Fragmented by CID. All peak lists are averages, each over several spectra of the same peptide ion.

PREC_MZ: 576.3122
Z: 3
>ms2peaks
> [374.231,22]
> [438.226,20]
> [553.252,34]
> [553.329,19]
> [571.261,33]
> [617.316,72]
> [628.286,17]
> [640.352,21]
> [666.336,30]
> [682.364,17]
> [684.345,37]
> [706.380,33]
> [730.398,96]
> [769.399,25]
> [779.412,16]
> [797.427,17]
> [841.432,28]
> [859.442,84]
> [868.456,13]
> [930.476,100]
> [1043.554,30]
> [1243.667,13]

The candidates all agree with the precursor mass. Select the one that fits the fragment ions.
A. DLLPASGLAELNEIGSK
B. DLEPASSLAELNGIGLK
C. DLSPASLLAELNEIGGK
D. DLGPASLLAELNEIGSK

Answer: C
Tally of matched b and y ions: 0 for A, 0 for B, 12 for C and 0 for D.

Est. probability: 99%
Peaks accounted for:
374.231 y4
553.252 b6-H2O
553.329 int. PASLLA
571.261 b6
617.316 y6
666.336 b7-H2O
684.345 b7
706.380 y14^2
730.398 y7
779.412 b8-H2O
797.427 b8
841.432 y8-H2O
859.442 y8
868.456 b9
930.476 y9
1043.554 y10
1243.667 y12